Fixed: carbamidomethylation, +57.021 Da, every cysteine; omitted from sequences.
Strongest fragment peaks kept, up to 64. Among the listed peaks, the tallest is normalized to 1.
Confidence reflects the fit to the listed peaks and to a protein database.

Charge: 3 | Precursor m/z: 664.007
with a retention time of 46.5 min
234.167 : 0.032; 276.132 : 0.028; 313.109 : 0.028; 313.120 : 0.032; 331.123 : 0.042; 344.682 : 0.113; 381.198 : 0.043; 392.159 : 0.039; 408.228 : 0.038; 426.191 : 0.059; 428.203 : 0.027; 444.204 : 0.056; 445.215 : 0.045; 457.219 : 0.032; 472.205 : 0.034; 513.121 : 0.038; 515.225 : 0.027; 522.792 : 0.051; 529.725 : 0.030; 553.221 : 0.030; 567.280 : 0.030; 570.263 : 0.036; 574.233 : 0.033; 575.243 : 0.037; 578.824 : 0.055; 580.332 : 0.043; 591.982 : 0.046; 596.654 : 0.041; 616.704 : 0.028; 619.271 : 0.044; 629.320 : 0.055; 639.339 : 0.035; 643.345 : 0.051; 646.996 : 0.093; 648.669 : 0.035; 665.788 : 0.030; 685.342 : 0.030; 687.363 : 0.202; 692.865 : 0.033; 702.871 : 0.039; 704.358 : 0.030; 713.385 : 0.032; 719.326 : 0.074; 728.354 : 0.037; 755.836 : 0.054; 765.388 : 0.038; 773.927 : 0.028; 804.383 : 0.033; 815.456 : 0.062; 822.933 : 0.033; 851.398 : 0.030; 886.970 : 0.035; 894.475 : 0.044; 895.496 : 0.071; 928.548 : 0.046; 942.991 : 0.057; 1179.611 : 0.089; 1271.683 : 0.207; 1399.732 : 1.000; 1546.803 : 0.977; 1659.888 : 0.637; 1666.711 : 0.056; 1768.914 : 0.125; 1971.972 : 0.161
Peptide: DSQLFQDLDLKPMGGAVR
Estimated confidence: 0.99
Runners-up: -
Formula: C86H140N24O28S
Calculated monoisotopic mass: 1988.9990 Da
Cleavages seen: 9 of 17
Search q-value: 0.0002
Neutral mass: 1988.999 Da
Annotation:
687.363,y7
815.456,y8
408.228,y8++
928.548,y9
578.824,y11++
1271.683,y12
1399.732,y13
1546.803,y14
1659.888,y15
894.475,y16++
596.654,y16+++
331.123,b3
444.204,b4
719.326,b6
765.388,y14-NH3++
313.109,b3-H2O
426.191,b4-H2O
276.132,int FQ
472.205,int QDLD

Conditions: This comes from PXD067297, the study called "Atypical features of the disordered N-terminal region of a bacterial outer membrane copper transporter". The analysed material came from Caulobacter vibrioides NA1000. Caulobacter vibrioides strains with mutated or truncated PcoB (outer membrane copper transporter) and PcoA were compared by proteomics of periplasmic/outer membrane fractions. The study asks how the PcoB N-terminal domain affects PcoA and PcoB abundance and stability. Sample details: strain: NA1000; medium: PYE. The digesting enzyme was trypsin. Spectra from timsTOF Pro.